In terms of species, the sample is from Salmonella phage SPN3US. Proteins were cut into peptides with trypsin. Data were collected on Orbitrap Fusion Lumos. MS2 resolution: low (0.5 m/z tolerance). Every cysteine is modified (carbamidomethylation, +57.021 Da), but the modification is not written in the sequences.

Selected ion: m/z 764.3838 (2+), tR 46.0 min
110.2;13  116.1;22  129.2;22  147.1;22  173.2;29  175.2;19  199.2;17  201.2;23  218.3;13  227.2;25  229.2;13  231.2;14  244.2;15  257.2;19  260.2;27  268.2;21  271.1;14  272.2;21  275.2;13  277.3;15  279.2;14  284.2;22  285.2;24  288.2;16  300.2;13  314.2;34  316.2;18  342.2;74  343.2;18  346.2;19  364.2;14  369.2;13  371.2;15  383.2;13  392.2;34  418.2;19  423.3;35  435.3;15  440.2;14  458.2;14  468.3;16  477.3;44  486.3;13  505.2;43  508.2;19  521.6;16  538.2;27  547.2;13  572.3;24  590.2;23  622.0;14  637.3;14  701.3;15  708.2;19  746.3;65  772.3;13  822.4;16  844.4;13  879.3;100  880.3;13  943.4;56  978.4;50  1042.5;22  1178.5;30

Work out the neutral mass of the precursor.
Using (m/z − 1.00728) × 2, the mass is 1526.753 Da.

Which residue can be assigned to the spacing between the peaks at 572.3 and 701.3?
Observed difference: 129.0. Matching residue: glutamate (E). Residue mass: 129.0.

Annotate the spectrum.
175.2,y1 +R
288.2,y2 +L
435.3,y3 +M[Oxidation]
572.3,y4 +H
701.3,y5 +E
772.3,y6 +A
943.4,y8 +GN
1042.5,y9 +V
622.0,y11^2 +GE[Methyl]
173.2,b2 +AT
486.3,b5 +LGE[Methyl]
271.1,y2-17
418.2,y3-17
268.2,b3-18
468.3,b5-18
458.2,a5
110.2,immonium H

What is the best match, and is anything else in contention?
ATLGE[Methyl]VGNAEHM[Oxidation]LR - 0.90

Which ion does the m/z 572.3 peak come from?
m/z 572.3 is assigned as y4, that is, the last 4 residues (HMLR), charge 1+.

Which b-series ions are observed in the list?
b2 and b5.